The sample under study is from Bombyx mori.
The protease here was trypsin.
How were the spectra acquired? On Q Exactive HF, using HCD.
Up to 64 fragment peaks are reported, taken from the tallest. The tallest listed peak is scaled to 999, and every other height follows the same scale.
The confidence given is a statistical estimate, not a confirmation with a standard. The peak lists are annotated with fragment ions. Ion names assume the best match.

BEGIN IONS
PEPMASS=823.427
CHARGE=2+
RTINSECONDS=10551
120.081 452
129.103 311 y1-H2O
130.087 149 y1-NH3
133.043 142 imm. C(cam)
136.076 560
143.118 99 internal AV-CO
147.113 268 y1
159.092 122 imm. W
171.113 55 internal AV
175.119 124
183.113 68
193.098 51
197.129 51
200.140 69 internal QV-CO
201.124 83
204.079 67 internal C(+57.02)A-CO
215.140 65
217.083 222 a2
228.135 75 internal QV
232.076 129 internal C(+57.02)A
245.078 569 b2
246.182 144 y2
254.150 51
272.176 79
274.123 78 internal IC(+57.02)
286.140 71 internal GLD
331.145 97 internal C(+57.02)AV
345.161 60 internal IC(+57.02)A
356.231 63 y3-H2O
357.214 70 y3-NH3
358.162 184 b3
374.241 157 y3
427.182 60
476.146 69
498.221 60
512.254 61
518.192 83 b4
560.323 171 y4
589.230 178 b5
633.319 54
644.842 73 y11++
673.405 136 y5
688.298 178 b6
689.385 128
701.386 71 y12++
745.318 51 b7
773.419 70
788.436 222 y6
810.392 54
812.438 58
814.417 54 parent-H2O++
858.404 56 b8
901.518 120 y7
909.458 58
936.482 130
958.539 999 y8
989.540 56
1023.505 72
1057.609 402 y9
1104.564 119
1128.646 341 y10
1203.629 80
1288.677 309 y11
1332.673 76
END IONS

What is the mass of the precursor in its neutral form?
That works out to 1644.839 Da: (m/z − 1.00728) × 2.

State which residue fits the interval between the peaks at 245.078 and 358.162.
A difference of 113.084 is observed; it matches leucine or isoleucine (L/I), residue mass 113.084.

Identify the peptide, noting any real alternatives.
DEIC(+57.02)AVGLDLWQVK
Certainty: near certain, 99%

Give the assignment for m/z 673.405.
Ion y5 is the peak at m/z 673.405: the last 5 residues (LWQVK), charge 1+.

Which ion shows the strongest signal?
Peak m/z 958.539 -> y8: the last 8 residues (GLDLWQVK), charge 1+.

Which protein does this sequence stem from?
Calreticulin (crt, Q7Z1E6), residues 309 to 322.